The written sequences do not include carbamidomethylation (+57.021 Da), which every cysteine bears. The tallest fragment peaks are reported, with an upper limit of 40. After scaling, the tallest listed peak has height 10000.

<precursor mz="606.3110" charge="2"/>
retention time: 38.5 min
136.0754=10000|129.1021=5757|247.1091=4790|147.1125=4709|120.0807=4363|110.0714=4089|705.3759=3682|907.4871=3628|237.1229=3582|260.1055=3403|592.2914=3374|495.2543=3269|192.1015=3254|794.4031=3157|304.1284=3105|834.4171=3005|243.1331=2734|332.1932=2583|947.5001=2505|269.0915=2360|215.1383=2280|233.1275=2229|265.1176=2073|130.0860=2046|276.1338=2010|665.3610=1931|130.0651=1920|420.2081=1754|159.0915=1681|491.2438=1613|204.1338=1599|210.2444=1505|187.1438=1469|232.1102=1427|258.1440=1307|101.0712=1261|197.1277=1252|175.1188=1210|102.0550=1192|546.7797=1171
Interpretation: YTLEITATDGK 0.99
Mods: none
Precursor mass error: -0.6 ppm
Share of listed intensity explained: 54%
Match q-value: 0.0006
From protein: Protocadherin-like protein (LOC116305383, A0A6P8IZC5)
Residues: 2724-2734
Order taken from the database: Y1-T2, T8-D9
Assignments: 147.1125 y1, 204.1338 y2, 420.2081 y4, 491.2438 y5, 592.2914 y6, 705.3759 y7, 834.4171 y8, 947.5001 y9, 265.1176 b2, 129.1021 y1-H2O, 130.0860 y1-NH3, 247.1091 b2-H2O, 237.1229 a2, 187.1438 int. TL-CO, 197.1277 int. TL-H2O, 215.1383 int. TL, 243.1331 int. LE, 102.0550 immonium E, 136.0754 immonium Y

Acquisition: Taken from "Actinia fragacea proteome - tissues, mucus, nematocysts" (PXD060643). Source species: Actinia fragacea. Experimental condition: extract: SDT buffer protein extract, trypsin digest. Proteolysis was carried out with trypsin. Acquired on Q Exactive HF.